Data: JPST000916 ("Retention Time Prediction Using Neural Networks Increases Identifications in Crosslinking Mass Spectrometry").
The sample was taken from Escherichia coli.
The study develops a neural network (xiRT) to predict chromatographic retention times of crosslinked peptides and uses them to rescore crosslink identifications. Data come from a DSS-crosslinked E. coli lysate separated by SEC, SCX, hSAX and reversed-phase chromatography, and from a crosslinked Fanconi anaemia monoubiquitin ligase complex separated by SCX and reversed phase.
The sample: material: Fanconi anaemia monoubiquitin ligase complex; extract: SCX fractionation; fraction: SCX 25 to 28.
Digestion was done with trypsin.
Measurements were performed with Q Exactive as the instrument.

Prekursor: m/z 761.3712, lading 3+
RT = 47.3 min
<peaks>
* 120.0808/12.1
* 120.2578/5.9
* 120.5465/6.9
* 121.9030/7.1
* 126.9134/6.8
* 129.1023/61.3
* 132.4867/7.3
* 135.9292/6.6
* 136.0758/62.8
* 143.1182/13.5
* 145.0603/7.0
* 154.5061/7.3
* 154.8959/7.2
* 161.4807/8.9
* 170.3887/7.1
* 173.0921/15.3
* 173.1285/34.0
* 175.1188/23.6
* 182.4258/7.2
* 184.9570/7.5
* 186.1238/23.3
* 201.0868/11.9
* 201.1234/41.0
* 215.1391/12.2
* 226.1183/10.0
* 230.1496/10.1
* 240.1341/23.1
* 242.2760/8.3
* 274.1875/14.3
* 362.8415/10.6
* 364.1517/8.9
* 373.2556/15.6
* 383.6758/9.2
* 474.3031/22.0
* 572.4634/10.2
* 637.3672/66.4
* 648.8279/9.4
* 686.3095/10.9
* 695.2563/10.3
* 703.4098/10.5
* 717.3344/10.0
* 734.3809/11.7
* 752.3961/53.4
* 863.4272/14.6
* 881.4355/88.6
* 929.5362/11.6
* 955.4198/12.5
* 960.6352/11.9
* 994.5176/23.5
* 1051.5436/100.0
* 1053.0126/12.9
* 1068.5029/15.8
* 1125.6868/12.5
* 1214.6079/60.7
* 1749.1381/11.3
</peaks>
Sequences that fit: {"LSGYGKDM[Oxidation]SLYGLEDYTVVR": "very strong"}
Modified residues: oxidation on M8 | Theoretical neutral mass: 2281.0936 Da | Precursor error: -0.8 ppm | Matched intensity: 66% | Bonds covered: 12 of 19 | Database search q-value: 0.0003 | Neutral mass: 2281.092 Da
Peak identities: y(1) = 175.1188 | y(2) = 274.1875 | y(3) = 373.2556 | y(4) = 474.3031 | y(5) = 637.3672 | y(6) = 752.3961 | y(7) = 881.4355 | y(8) = 994.5176 | y(9) = 1051.5436 | y(10) = 1214.6079 | b(2) = 201.1234 | b(9) = 955.4198 | b(10) = 1068.5029 | y(6)-H2O = 734.3809 | y(7)-H2O = 863.4272 | b(3)-H2O = 240.1341 | a(2) = 173.1285 | a(3) = 230.1496 | int(SG) = 145.0603 | int(GK) = 186.1238 | immonium Y = 136.0758